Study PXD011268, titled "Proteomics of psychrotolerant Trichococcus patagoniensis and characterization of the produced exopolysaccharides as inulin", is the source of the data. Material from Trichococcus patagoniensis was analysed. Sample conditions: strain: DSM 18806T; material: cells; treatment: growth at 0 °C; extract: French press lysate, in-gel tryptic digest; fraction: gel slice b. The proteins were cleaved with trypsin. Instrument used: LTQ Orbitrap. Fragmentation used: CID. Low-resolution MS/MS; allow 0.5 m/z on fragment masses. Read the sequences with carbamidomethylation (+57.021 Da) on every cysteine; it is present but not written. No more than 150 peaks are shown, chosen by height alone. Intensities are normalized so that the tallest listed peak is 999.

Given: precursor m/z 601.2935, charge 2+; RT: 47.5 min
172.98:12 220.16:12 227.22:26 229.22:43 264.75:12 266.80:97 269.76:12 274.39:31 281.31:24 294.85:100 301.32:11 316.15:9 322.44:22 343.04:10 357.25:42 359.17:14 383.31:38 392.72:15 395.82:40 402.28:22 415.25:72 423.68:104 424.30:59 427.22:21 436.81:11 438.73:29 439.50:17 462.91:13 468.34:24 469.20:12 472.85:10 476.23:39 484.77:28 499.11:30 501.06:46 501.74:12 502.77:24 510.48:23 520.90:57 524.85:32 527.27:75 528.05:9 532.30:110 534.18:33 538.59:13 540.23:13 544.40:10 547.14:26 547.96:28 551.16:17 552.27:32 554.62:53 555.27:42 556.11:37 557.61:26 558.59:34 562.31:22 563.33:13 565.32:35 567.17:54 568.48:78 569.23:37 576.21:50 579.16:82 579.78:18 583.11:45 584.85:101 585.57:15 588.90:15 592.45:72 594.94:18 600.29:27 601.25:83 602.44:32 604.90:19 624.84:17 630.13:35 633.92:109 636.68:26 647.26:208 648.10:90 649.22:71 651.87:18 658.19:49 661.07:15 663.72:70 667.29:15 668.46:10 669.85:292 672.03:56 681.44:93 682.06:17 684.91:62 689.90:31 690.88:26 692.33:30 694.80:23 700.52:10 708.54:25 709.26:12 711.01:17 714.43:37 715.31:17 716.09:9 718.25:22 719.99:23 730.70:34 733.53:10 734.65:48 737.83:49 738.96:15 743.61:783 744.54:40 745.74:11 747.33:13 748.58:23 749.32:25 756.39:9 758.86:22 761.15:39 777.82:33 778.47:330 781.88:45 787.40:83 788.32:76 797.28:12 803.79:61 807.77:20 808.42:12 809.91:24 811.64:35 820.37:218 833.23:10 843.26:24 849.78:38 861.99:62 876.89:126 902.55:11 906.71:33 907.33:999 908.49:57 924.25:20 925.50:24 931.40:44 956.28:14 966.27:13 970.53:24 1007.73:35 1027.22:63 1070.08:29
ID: FFEMDPLFR
Probability correct: 99%
Chemical formula: C58H80N12O14S | Calculated mass: 1200.5638 Da | Error: +7.2 ppm | Cleavages seen: 4 of 8 | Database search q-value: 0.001 | Protein match: 1,4-alpha-glucan branching enzyme GlgB (glgB, A0A2T5IN37) | Protein's organism: Trichococcus patagoniensis | Observed mass: 1200.572 Da
Peak assignments: 532.30 y4; 266.80 y4²⁺; 647.26 y5; 778.47 y6; 907.33 y7; 294.85 b2; 555.27 b4; 648.10 y5 13C; 908.49 y7 13C